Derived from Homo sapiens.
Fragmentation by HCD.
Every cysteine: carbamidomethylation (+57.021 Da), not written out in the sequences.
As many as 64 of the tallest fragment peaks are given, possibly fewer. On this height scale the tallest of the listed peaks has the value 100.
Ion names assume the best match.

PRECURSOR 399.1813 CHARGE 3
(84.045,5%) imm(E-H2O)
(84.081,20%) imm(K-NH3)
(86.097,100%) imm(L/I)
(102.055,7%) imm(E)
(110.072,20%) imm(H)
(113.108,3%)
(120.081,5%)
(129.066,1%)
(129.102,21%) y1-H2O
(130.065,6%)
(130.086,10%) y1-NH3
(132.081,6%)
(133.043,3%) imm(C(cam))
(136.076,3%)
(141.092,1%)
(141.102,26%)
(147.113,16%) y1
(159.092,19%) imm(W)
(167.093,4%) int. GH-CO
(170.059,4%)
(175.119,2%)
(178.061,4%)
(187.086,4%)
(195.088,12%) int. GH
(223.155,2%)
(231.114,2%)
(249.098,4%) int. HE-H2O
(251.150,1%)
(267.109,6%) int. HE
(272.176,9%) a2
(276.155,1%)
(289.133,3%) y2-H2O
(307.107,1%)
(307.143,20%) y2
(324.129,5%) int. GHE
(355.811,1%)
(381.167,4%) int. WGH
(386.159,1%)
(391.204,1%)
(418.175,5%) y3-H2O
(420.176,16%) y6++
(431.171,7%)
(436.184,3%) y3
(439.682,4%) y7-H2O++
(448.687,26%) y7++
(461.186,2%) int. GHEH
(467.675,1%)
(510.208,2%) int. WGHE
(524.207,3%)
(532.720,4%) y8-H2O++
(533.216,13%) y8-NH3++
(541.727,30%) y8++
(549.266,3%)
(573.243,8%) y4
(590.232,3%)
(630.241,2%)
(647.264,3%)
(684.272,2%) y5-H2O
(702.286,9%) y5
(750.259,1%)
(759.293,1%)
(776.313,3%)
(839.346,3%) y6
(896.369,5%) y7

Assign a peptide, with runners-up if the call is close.
IWGHEHECK
Match probability: 99%
Other possibilities: none

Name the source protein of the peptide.
Double-strand break repair protein MRE11 (MRE11, P49959), residues 242 to 250.

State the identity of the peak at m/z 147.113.
Peak m/z 147.113 -> y1: the last residue (K), charge 1+.